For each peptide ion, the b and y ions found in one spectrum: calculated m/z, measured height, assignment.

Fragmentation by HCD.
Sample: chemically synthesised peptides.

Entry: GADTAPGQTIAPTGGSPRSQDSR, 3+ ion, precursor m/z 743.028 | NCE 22
244.093 = 2 "b3"
262.151 = 3 "y2"
345.140 = 4 "b4"
416.178 = 28 "b5"
622.803 = 4 "y12++"
658.321 = 4 "y13++"
698.310 = 2 "b8"
714.863 = 3 "y14++"
765.387 = 5 "y15++"
857.927 = 3 "y17++"
906.453 = 100 "y18++"
912.442 = 1 "b10"
941.972 = 5 "y19++"
983.479 = 3 "b11"
992.496 = 1 "y20++"

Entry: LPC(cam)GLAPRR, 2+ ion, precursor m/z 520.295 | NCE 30
175.119 = 24 "y1"
211.144 = 5 "b2"
335.211 = 3 "y6++"
371.175 = 3 "b3"
415.227 = 15 "y7++"
428.196 = 4 "b4"
428.273 = 7 "y3"
463.753 = 100 "y8++"
499.310 = 5 "y4"
541.280 = 1 "b5"
612.317 = 2 "b6"
669.415 = 8 "y6"
829.446 = 13 "y7"
865.471 = 10 "b8"
926.499 = 2 "y8"

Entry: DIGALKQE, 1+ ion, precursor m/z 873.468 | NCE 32
229.118 = 14 "b2"
276.119 = 14 "y2"
286.140 = 58 "b3"
357.177 = 100 "b4"
404.214 = 50 "y3"
470.261 = 29 "b5"
517.298 = 13 "y4"
588.335 = 4 "y5"
598.356 = 6 "b6"
645.357 = 12 "y6"
726.414 = 27 "b7"
758.441 = 6 "y7"

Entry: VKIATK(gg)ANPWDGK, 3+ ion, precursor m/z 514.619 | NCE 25
147.113 = 2 "y1"
204.134 = 18 "y2"
228.171 = 20 "b2"
301.650 = 30 "y5++"
319.161 = 7 "y3"
341.255 = 4 "b3"
358.672 = 4 "y6++"
378.242 = 4 "b6++"
412.292 = 6 "b4"
413.761 = 12 "b7++"
470.782 = 29 "b8++"
505.241 = 6 "y4"
513.340 = 5 "b5"
519.309 = 2 "b9++"
565.783 = 14 "y9++"
601.302 = 13 "y10++"
602.293 = 100 "y5"
657.844 = 44 "y11++"
669.862 = 9 "b11++"
716.336 = 23 "y6"
721.891 = 11 "y12++"
755.477 = 4 "b6"
787.373 = 14 "y7"
826.515 = 9 "b7"
940.557 = 10 "b8"
1130.559 = 1 "y9"

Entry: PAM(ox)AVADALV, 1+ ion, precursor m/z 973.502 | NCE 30
169.097 = 7 "b2"
316.133 = 57 "b3"
387.170 = 100 "b4"
486.238 = 52 "b5"
557.275 = 33 "b6"
672.302 = 38 "b7"
743.339 = 30 "b8"
856.423 = 10 "b9"

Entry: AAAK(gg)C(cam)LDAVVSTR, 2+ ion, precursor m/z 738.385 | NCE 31
143.081 = 7 "b2"
175.119 = 8 "y1"
214.119 = 5 "b3"
276.167 = 3 "y2"
363.199 = 27 "y3"
456.257 = 14 "b4"
462.267 = 24 "y4"
561.336 = 9 "y5"
616.287 = 7 "b5"
631.830 = 32 "y10++"
632.373 = 26 "y6"
667.348 = 19 "y11++"
702.867 = 4 "y12++"
729.371 = 17 "b6"
747.400 = 36 "y7"
844.398 = 4 "b7"
860.484 = 37 "y8"
1014.504 = 4 "b9"
1020.514 = 100 "y9"
1113.572 = 3 "b10"
1262.652 = 5 "y10"

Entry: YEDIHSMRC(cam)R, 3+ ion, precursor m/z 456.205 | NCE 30
175.119 = 7 "y1"
293.113 = 9 "b2"
335.150 = 1 "y2"
355.165 = 7 "y5++"
408.140 = 4 "b3"
423.695 = 19 "y6++"
480.237 = 50 "y7++"
537.750 = 100 "y8++"
602.271 = 94 "y9++"
709.323 = 1 "y5"

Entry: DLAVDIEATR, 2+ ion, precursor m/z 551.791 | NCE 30
175.119 = 7 "y1"
229.118 = 77 "b2"
276.167 = 3 "y2"
300.155 = 63 "b3"
347.204 = 10 "y3"
399.224 = 6 "b4"
476.246 = 21 "y4"
514.251 = 3 "b5"
589.330 = 27 "y5"
704.357 = 100 "y6"
803.426 = 62 "y7"
874.463 = 67 "y8"

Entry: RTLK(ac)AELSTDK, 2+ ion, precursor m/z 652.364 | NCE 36
147.113 = 63 "y1"
262.140 = 49 "y2"
306.695 = 3 "b5++"
363.187 = 22 "y3"
450.219 = 27 "y4"
541.346 = 23 "b4"
563.304 = 13 "y5"
612.383 = 18 "b5"
741.425 = 100 "b6"
854.509 = 31 "b7"
941.541 = 26 "b8"
1042.589 = 14 "b9"
1157.616 = 54 "b10"

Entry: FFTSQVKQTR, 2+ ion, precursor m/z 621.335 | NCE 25
175.119 = 9 "y1"
276.167 = 8 "y2"
295.144 = 35 "b2"
380.227 = 2 "y6++"
396.192 = 12 "b3"
404.225 = 21 "y3"
423.743 = 20 "y7++"
474.267 = 100 "y8++"
483.224 = 2 "b4"
532.320 = 33 "y4"
547.801 = 39 "y9++"
611.282 = 6 "b5"
631.389 = 31 "y5"
710.351 = 8 "b6"
759.447 = 18 "y6"
838.446 = 3 "b7"
846.479 = 33 "y7"
947.527 = 74 "y8"
966.504 = 5 "b8"
1067.552 = 4 "b9"
1094.595 = 1 "y9"

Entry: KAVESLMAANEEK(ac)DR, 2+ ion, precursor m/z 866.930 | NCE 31
175.119 = 24 "y1"
200.139 = 7 "b2"
299.208 = 19 "b3"
428.250 = 15 "b4"
460.251 = 9 "y3"
515.282 = 6 "b5"
589.294 = 8 "y4"
628.366 = 22 "b6"
718.337 = 5 "y5"
759.407 = 19 "b7"
830.444 = 15 "b8"
832.380 = 42 "y6"
901.481 = 6 "b9"
903.417 = 65 "y7"
974.454 = 100 "y8"
1015.524 = 5 "b10"
1105.494 = 100 "y9"
1218.578 = 46 "y10"
1305.610 = 69 "y11"
1434.653 = 58 "y12"
1533.721 = 25 "y13"
1604.758 = 21 "y14"

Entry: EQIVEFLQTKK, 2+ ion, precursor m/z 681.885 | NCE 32
147.113 = 8 "y1"
258.108 = 100 "b2"
275.208 = 11 "y2"
371.193 = 28 "b3"
376.255 = 22 "y3"
382.737 = 1 "y6++"
447.258 = 4 "y7++"
470.261 = 5 "b4"
496.792 = 12 "y8++"
504.314 = 17 "y4"
553.334 = 11 "y9++"
599.304 = 2 "b5"
617.398 = 23 "y5"
746.372 = 2 "b6"
764.466 = 48 "y6"
859.456 = 2 "b7"
893.509 = 90 "y7"
992.578 = 93 "y8"
1105.662 = 56 "y9"